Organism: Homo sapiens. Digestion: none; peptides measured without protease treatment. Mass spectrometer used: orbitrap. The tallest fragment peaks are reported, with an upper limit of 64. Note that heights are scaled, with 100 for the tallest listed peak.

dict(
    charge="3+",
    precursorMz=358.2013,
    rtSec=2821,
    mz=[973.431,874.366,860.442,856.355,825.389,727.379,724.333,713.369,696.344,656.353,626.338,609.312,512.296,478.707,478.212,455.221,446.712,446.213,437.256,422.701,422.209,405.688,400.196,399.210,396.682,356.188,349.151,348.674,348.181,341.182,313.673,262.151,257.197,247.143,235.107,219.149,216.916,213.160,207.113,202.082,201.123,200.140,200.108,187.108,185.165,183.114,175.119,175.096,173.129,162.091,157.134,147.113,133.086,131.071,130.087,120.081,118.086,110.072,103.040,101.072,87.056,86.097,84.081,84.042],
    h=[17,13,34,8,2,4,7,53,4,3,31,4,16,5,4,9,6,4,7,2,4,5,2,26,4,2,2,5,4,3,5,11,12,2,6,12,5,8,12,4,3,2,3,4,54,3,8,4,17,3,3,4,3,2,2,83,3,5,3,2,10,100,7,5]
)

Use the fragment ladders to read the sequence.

The precursor is at m/z 358.2013, its charge is 3+, and its neutral mass is 1071.582 Da.

y ladder from the C-terminus, baseline water + proton = 19.018:
y1 175.119: +156.101 = R
y2 262.151: +87.032 = S
y3 399.210: +137.059 = H
y4 512.296: +113.086 = L/I
y5 626.338: +114.042 = N
y6 713.369: +87.031 = S
y7 860.442: +147.073 = F
From: last y ion; to: whole peptide (MH+); difference: 212.15 = a gap consistent with L/I + V

Partial sequence: [gap 212.15]FSNLHSR. Each L may be isoleucine.

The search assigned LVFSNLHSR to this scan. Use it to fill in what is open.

212.15 Da is LV, whose residues add up to 212.152.
Calculated mass 1071.583 Da; observed 1071.582 Da.

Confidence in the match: 99%
Ion assignments: 175.119 -> y1; 262.151 -> y2; 399.210 -> y3; 200.108 -> y3 2+; 512.296 -> y4; 626.338 -> y5; 313.673 -> y5 2+; 713.369 -> y6; 860.442 -> y7; 213.160 -> b2; 609.312 -> y5-NH3; 696.344 -> y6-NH3; 348.181 -> y6-H2O 2+; 348.674 -> y6-NH3 2+; 422.209 -> y7-NH3 2+; 185.165 -> a2; 202.082 -> internal-SN; 207.113 -> internal-FS-CO; 219.149 -> internal-VF-CO; 235.107 -> internal-FS; 247.143 -> internal-VF; 349.151 -> internal-FSN; 86.097 -> immonium L/I; 87.056 -> immonium N; 110.072 -> immonium H; 120.081 -> immonium F